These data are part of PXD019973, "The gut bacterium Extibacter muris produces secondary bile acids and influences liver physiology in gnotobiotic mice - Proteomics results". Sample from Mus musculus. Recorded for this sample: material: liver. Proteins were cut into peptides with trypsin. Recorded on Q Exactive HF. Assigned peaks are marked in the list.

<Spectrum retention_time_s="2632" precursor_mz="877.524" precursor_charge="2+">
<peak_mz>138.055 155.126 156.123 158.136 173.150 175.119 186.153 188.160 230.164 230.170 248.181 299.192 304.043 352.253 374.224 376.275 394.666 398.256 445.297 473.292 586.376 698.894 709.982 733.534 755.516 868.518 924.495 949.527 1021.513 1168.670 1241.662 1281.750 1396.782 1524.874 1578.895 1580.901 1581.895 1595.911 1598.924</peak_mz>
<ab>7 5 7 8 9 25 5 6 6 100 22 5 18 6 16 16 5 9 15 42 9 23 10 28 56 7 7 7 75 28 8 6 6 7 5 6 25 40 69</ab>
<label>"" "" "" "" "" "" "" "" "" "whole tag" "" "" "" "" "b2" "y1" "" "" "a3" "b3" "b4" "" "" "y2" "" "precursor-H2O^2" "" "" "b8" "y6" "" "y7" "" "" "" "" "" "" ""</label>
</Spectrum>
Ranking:
1. (tmt)-GSVLPNSDK(tmt)K(tmt) + a sodium ion in place of a proton (+21.982 Da) (site open), 0.90
Taxon: Mus musculus; Measured neutral mass: 1753.033 Da